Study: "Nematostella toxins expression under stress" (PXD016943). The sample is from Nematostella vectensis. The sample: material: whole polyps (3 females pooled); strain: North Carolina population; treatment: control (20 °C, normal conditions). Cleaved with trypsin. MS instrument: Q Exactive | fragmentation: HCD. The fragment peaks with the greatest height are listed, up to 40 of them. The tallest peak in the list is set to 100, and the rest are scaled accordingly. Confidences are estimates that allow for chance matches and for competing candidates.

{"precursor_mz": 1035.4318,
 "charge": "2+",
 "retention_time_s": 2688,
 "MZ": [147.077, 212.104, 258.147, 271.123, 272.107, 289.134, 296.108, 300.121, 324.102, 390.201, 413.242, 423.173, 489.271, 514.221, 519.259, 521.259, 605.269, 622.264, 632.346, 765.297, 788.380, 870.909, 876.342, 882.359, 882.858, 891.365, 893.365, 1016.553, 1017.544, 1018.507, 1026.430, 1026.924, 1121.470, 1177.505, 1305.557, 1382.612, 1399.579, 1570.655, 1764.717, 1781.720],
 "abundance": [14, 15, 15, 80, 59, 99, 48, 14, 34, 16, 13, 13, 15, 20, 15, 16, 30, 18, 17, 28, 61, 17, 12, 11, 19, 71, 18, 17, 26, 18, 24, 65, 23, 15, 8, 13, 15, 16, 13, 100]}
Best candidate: C[Carbamidomethyl]KPNGNYDEVQC[Carbamidomethyl]HGSTGF, 90%
PTMs: carbamidomethylation on C1 and carbamidomethylation on C12 | Molecular formula: C85H124N26O31S2 | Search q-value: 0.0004 | Protein: Thyroglobulin type-1 domain-containing protein (NEMVEDRAFT_v1g113598, A7SCV6) | Residues: 8-25 | Neutral mass: 2068.849 Da | Residues the ladder does not order: C1-K2, P3-D8, E9-V10, H13-F18
Assignments:
- y(6), 605.269
- y(7), 765.297
- y(8), 893.365
- y(10), 1121.470
- y(16), 1781.720
- y(16)++, 891.365
- b(2), 289.134
- b(10), 1177.505
- b(11), 1305.557
- y(8)-NH3, 876.342
- y(16)-H2O++, 882.359
- y(16)-NH3++, 882.858
- b(2)-H2O, 271.123
- b(2)-NH3, 272.107
- prec-H2O++, 1026.430
- prec-NH3++, 1026.924
- int PN, 212.104